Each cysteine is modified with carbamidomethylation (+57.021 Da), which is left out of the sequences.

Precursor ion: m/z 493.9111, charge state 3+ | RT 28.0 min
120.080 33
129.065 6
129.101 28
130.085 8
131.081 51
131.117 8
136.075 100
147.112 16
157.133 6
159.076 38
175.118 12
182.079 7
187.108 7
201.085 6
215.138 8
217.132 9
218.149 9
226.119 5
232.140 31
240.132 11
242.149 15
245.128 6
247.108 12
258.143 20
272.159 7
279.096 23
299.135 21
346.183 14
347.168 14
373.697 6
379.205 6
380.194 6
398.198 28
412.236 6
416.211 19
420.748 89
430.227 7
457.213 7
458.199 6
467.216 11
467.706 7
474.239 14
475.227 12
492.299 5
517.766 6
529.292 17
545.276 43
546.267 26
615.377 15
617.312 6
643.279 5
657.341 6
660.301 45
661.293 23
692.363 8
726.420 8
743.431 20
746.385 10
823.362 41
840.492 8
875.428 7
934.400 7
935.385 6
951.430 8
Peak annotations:
- y1 +R, 175.118
- y2 +G, 232.140
- y3 +N, 346.183
- y4 +Q, 474.239
- y5 +A, 545.276
- y6 +D, 660.301
- y7 +Y, 823.362
- y8 +Q, 951.430
- b2 +SA, 159.076
- b3 +V, 258.143
- b5 +SA, 416.211
- b6 +L, 529.292
- y4-NH3, 457.213
- y6-NH3, 643.279
- y8-NH3, 934.400
- y8-NH3²⁺, 467.706
- b3-H2O, 240.132
- b5-H2O, 398.198
- a2, 131.081
- VS internal, 187.108
- LQ internal, 242.149
- SAL internal, 272.159
- YD internal, 279.096
- imm Y, 136.075
Call: SAVSALQYDAQNGR, probability 0.99
Mods: none; Elemental formula: C61H98N20O23; Monoisotopic mass: 1478.7114 Da; Precursor mass error: +0.1 ppm; Intensity explained: 53%; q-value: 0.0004; Source protein: WD repeat-containing protein 48 homolog (wdr-48, Q20059); Taxon: Caenorhabditis elegans

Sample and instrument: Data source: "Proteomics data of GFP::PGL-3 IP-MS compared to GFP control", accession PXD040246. The material is from Caenorhabditis elegans. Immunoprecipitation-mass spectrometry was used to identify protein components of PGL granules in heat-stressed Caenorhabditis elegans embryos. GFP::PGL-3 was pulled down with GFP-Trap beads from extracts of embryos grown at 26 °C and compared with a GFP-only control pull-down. Sample conditions: material: embryos; treatment: heat stress (26 °C); extract: GFP-Trap immunoprecipitation. Digestion: trypsin. Acquisition details: instrument Orbitrap Exploris 480, fragmentation HCD.